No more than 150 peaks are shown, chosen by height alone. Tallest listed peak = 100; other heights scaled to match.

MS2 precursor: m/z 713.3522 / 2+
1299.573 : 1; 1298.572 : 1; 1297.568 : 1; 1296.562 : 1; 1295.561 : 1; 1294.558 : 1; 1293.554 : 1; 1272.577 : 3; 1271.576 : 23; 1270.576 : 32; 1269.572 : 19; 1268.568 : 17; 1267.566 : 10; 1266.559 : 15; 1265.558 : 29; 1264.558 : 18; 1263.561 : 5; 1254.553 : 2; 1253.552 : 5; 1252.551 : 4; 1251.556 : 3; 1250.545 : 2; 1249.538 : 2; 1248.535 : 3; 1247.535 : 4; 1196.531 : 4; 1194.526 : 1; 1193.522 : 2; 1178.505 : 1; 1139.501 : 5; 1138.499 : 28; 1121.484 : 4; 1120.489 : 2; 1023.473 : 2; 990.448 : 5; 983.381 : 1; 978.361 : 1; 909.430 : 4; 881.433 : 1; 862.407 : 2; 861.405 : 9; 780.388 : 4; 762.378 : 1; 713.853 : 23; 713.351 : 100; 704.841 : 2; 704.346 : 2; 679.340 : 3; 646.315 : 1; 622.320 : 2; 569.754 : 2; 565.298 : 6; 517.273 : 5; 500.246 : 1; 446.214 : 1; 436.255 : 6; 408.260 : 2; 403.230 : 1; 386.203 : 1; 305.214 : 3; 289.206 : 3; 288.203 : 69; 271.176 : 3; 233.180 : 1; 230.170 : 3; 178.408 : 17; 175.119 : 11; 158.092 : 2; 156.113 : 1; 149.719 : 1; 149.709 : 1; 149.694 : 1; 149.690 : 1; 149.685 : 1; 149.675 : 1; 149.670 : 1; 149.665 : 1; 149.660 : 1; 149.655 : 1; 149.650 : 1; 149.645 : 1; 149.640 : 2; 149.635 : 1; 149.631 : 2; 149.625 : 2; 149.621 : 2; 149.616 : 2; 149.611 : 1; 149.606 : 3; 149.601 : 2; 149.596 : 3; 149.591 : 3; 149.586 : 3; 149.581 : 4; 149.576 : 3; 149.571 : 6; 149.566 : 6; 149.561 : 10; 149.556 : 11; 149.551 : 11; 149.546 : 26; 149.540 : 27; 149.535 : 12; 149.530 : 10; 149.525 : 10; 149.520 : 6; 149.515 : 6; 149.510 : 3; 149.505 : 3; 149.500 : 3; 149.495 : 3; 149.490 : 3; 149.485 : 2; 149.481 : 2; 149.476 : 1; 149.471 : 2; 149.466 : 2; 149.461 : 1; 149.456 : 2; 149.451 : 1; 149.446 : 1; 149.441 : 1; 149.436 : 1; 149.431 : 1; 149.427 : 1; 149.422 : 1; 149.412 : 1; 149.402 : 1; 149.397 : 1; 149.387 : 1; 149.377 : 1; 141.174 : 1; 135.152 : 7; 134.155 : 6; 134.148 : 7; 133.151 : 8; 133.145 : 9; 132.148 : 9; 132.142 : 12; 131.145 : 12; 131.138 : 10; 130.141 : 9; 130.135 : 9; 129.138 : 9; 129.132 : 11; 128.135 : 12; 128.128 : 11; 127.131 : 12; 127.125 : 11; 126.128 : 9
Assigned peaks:
reporter: 126.128
reporter: 127.125
reporter: 127.131
reporter: 128.128
reporter: 128.135
reporter: 129.132
reporter: 129.138
reporter: 130.135
reporter: 130.141
reporter: 131.138
reporter: 131.145
reporter: 132.142
reporter: 132.148
reporter: 133.145
reporter: 133.151
reporter: 134.148
reporter: 134.155
reporter: 135.152
y1-NH3: 158.092
y1: 175.119
y2-NH3: 271.176
y2: 288.203
y2 13C: 289.206
cleaved tag: 305.214
y3-NH3: 386.203
y3: 403.230
a1: 408.260
b1: 436.255
y4-NH3: 500.246
y4: 517.273
b2: 565.298
b3: 622.320
y5: 646.315
b4: 679.340
parent-H2O++: 704.346
parent-H2O++ 13C: 704.841
parent++: 713.351
parent++ 13C: 713.853
b5-H2O: 762.378
b5: 780.388
y8: 861.405
y8 13C: 862.407
a6: 881.433
b6: 909.430
y9: 990.448
b7: 1023.473
b8-H2O: 1120.489
b8: 1138.499
b8 13C: 1139.501
Call: (+304.21)-MEGGTENDLR - 0.99
Modified residues: a TMTpro tag on the N-terminus
Error: +0.6 ppm
Cleavages seen: 9 of 9
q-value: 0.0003
Organism: Homo sapiens
Observed mass: 1424.690 Da
Order taken from the database: none

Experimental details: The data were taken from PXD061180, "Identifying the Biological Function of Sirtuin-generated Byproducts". Source species: Homo sapiens. Recorded for this sample: strain: HCT116; material: cell lysate; extract: soluble fraction after 48-58 °C heat gradient; multiplexed treatments: water control, O-acetyl-ADP-ribose, ADP-ribose, nicotinamide, NAD, AMP (1 mM each). Enzyme: trypsin. How were the spectra acquired? On Orbitrap Fusion Lumos, using HCD.